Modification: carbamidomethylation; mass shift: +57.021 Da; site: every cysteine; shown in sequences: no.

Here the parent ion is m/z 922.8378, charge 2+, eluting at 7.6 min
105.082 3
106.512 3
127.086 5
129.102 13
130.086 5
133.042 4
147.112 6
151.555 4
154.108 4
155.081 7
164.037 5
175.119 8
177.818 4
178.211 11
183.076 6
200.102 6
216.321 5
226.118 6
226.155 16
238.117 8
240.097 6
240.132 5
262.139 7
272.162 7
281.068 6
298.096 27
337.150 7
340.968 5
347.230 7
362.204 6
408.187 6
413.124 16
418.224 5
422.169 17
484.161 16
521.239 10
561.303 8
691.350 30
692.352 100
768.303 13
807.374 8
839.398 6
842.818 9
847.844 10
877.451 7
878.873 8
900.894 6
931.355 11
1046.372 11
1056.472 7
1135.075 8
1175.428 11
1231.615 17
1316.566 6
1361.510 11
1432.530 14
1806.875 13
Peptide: CHDAWEDYSCVCDK
Posterior probability: 0.99
PTMs: only the fixed ones | Backbone bonds with an ion: 12 of 13 | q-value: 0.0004
Fragment matches: 129.102 (y1-18); 130.086 (y1-17); 133.042 (a1); 147.112 (y1); 262.139 (y2); 298.096 (b2); 413.124 (b3); 422.169 (y3); 484.161 (b4); 521.239 (y4); 768.303 (y6); 842.818 (y13^2+); 931.355 (y7); 1046.372 (y8); 1175.428 (y9); 1361.510 (y10); 1432.530 (y11)

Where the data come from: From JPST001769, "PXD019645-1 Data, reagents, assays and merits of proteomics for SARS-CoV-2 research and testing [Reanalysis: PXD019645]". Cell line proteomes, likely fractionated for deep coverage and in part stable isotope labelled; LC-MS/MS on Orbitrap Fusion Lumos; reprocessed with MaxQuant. The protease here was trypsin. The instrument used was Orbitrap Fusion Lumos.